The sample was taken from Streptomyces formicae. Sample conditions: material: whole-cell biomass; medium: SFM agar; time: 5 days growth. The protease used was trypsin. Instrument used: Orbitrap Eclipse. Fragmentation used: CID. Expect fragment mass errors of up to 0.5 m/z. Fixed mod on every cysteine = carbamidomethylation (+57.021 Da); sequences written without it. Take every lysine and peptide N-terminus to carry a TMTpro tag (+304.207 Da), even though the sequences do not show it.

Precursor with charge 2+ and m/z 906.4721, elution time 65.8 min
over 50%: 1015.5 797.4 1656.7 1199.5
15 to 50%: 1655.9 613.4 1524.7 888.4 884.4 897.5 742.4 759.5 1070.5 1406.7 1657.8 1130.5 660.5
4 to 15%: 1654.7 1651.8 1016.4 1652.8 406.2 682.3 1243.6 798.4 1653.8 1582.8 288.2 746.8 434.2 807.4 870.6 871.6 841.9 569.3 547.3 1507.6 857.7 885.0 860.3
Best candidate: TYLDSGEEPVELR
Estimated probability: 0.99
Modified residues: only the fixed ones
Monoisotopic mass: 1810.9273 Da
Cleavages seen: 8 of 12
Order taken from the database: G6-E7, P9-E11, L12-R13
Peak labels: {"y2": 288.2, "b1": 406.2, "b2": 569.3, "y5": 613.4, "b3": 682.3, "y6": 742.4, "b4": 797.4, "b4 13C": 798.4, "b5": 884.4, "precursor-H2O++": 897.5, "y9": 1015.5, "y9 13C": 1016.4, "b7": 1070.5, "y10": 1130.5, "b8": 1199.5, "y11": 1243.6, "y12": 1406.7, "b11-NH3": 1507.6, "b11": 1524.7}